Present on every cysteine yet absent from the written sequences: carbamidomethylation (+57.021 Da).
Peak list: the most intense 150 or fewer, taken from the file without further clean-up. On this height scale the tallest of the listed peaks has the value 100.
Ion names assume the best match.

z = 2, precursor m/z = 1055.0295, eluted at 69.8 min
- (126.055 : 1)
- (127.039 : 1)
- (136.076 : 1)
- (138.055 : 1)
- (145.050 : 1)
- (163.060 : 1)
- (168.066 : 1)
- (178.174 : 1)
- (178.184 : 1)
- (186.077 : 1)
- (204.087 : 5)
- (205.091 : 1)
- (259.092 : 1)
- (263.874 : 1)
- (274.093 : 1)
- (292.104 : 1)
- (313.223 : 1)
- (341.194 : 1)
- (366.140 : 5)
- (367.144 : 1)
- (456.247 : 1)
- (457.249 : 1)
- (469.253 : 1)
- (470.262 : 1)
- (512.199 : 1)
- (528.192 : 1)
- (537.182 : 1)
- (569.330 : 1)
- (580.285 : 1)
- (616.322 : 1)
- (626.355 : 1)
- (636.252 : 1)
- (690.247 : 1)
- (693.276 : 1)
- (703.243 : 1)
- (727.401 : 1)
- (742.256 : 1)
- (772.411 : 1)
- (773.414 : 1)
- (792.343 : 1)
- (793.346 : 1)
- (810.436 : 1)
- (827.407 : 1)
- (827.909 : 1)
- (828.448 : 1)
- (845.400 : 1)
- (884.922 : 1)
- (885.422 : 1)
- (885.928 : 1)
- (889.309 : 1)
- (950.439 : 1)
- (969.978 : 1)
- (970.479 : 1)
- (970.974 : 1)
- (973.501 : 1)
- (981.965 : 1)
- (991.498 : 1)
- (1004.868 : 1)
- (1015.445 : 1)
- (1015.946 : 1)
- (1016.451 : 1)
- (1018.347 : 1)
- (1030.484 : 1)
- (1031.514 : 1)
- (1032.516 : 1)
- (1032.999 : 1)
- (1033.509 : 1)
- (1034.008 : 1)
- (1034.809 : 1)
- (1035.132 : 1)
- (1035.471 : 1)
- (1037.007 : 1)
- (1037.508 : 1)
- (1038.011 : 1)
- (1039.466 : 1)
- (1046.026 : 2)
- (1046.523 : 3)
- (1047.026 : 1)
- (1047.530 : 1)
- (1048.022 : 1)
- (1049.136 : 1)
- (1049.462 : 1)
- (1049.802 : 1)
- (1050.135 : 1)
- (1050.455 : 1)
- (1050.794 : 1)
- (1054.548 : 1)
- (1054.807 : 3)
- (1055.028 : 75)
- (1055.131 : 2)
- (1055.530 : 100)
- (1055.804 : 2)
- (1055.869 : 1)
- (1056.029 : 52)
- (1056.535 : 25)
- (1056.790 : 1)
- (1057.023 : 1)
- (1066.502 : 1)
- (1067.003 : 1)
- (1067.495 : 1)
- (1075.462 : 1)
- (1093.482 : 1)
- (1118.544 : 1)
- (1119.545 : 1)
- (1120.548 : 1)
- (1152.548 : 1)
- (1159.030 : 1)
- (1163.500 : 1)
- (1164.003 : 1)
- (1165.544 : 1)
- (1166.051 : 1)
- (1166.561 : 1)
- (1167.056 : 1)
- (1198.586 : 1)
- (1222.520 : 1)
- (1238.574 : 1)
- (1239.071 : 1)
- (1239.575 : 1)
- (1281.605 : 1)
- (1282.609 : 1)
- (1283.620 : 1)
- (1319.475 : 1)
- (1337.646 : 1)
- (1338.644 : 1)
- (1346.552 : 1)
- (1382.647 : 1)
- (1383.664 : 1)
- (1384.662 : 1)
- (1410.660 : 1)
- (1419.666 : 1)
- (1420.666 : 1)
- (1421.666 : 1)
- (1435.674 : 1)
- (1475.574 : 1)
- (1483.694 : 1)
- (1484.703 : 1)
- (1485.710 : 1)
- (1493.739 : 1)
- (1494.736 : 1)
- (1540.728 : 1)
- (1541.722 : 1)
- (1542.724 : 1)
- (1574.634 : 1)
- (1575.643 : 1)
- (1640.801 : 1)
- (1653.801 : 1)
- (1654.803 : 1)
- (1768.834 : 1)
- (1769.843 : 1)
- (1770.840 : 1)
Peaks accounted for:
ion	m/z
y3	341.194
y4	469.253
y5	616.322
y7	772.411
y9	1031.514
y10	1118.544
y11	1281.605
y12	1382.647
y13	1483.694
y14	1540.728
y15	1653.801
y15^2	827.407
y16^2	884.922
y18^2	969.978
b5	456.247
b6	569.330
b7	626.355
b8	727.401
b9	828.448
b10	991.498
b12	1238.574
b13	1337.646
b15	1493.739
b16	1640.801
b19^2	981.965
b9-H2O	810.436
b10-H2O	973.501
p-H2O^2	1046.026
p^2	1055.028
imm(Y)	136.076
b5+i	457.249
y7+i	773.414
y15^2+i	827.909
y16^2+i	885.422
y16^2+2i	885.928
y18^2+i	970.479
y18^2+2i	970.974
y9+i	1032.516
p-H2O^2+i	1046.523
p-H2O^2+2i	1047.026
p-H2O^2+3i	1047.530
p^2+i	1055.530
p^2+2i	1056.029
p^2+3i	1056.535
y10+i	1119.545
y10+2i	1120.548
b12+i	1239.575
y11+i	1282.609
y11+2i	1283.620
b13+i	1338.644
y13+i	1484.703
y13+2i	1485.710
b15+i	1494.736
y14+i	1541.722
y14+2i	1542.724
y15+i	1654.803
Candidate: AVGIDLGTTYSCVGVFQHGK 99%
Modifications: only the fixed ones
Formula: C93H145N25O29S
Calculated mass: 2108.0361 Da
Share of listed intensity explained: 84%
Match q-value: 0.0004
Neutral mass: 2108.044 Da

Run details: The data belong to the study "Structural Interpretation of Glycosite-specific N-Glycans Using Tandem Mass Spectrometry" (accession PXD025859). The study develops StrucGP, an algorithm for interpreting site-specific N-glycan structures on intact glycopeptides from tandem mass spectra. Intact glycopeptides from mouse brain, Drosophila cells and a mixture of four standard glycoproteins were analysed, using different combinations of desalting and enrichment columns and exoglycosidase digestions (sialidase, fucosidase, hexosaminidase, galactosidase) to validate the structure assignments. The sample: organism: Mus musculus; material: brain; treatment: hexosaminidase. The digest was prepared with trypsin. Spectra were recorded on Orbitrap Fusion Lumos using HCD fragmentation.